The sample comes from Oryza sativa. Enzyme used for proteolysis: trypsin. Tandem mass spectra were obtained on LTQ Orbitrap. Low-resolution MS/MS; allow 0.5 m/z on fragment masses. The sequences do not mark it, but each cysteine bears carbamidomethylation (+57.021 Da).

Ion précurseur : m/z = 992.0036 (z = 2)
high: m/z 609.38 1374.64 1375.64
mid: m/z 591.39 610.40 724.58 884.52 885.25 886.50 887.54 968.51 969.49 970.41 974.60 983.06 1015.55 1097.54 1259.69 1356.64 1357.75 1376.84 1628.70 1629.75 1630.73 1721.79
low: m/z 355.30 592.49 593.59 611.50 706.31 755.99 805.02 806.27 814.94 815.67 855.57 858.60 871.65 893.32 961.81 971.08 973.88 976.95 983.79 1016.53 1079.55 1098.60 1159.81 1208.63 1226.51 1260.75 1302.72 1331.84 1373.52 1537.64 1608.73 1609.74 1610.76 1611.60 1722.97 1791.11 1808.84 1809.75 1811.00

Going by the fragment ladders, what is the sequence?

Precursor neutral mass is 1981.993 Da (m/z 992.0036, charge state 2+).

y ladder, read from the C-terminal end, beginning with water plus a proton (19.018):
y? 609.38: +590.36 = a gap that this step does not resolve
y? 855.57: +246.19 = a gap, perhaps D + M, or F + V, or M(+15.99) + V
y? 968.51: +112.94 = L/I
y? 1097.54: +129.03 = E
y? 1226.51: +128.97 = E
y? 1628.70: +402.19 = a gap that this step does not resolve
Taking the last y ion from MH+ leaves 354.30 = a gap that this step does not resolve

b ions: N-terminus first, starting mass one proton (1.007):
b? 355.30: +354.29 = a gap that this step does not resolve
b? 610.40: +255.10 = a gap, perhaps R + V
b? 886.50: +276.10 = a gap, perhaps E + F, or E + M(+15.99), or L/I + Y
b? 1015.55: +129.05 = E
b? 1259.69: +244.14 = a gap, perhaps D + E, or F + P, or L/I + M, or M(+15.99) + P
b? 1374.64: +114.95 = D
b? 1537.64: +163.00 = Y
b? 1608.73: +71.09 = A
b? 1721.79: +113.06 = L/I
b? 1808.84: +87.05 = S
From the last b ion up to MH+ less water: 156.15 = R

Joining the ladders at b 610.40 and y 1226.51: 147.10 = F
Joining the ladders at b 1259.69 and y 855.57: 131.25 = M

These singly charged ions give only part of the sequence: [gap 354.29][gap 255.10]FEELMDYALSR. L stands for leucine or isoleucine, which have the same mass.

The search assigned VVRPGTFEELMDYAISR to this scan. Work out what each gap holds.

354.29 Da is VVR, whose residues add up to 354.238.
255.10 Da is PGT, whose residues add up to 255.122.
Whole peptide: calculated 1981.993 Da, measured 1981.993.

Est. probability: 99%
Explained peaks: b12 (1374.64); y5 (609.38); b12 M+1 (1375.64); b6 (610.40); y14 (1628.70); y14 M+1 (1629.75); b8 (886.50); y9 (1097.54); y8 (968.51); prec-H2O^2+ (983.06); b11 (1259.69); b12-NH3 (1357.75); b9 (1015.55); y5-H2O (591.39); b8 M+1 (887.54); b15 (1721.79); y8 M+1 (969.49); y14^2+ (814.94); b14 (1608.73); b9 M+1 (1016.53); b14 M+1 (1609.74); y7 (855.57); b3 (355.30); y9 M+1 (1098.60); a8 (858.60); b16 M+1 (1809.75); b15 M+1 (1722.97); y9-H2O (1079.55); b11 M+1 (1260.75); b16 (1808.84); b13 (1537.64); y6-H2O (706.31); y10-H2O (1208.63); b6 M+1 (611.50); y10 (1226.51)